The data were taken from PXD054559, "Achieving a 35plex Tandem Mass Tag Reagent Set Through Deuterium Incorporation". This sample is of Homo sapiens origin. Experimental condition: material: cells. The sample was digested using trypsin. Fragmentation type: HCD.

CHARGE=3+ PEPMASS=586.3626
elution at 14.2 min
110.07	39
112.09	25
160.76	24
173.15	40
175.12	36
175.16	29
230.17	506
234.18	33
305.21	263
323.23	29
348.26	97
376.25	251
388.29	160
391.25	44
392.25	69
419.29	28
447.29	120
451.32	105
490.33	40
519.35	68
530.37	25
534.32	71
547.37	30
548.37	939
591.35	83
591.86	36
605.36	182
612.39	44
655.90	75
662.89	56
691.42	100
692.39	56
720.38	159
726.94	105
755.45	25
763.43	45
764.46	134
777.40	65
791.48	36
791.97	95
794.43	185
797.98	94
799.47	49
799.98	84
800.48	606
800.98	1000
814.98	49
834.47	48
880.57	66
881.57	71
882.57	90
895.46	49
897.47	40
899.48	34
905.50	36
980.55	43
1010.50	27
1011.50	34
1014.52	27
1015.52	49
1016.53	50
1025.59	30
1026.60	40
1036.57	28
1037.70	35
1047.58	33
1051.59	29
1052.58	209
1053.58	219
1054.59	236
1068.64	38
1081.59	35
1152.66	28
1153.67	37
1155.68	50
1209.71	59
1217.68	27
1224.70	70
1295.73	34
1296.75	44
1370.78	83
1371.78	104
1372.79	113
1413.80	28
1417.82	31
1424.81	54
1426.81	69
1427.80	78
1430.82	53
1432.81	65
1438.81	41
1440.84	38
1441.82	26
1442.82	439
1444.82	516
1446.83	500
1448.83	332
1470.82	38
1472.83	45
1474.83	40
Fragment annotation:
* 451.32 = y1+
* 548.37 = y2+
* 1037.70 = y4+
* 519.35 = y4++
* 612.39 = y6++
* 655.90 = y7++
* 691.42 = y8++
* 376.25 = b1+
* 447.29 = b2+
* 534.32 = b3+
* 591.35 = b4+
* 720.38 = b5+
* 777.40 = b6+
* 1209.71 = b7+
* 605.36 = b7++
* 530.37 = y2-H2O+
* 348.26 = a1+
* 419.29 = a2+
* 692.39 = a5+
* 305.21 = whole tag
Sequence: [TMTpro]-AASGEGK[TMTpro]PK[TMTpro]
Assignment confidence: secure, 99%
Modifications: a TMTpro tag on the N-terminus, a TMTpro tag on K7 and a TMTpro tag on K9 | Calculated monoisotopic mass: 1756.0665 Da | Intensity explained: 26% | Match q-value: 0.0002 | Taxon: Homo sapiens | Residues the ladder does not order: none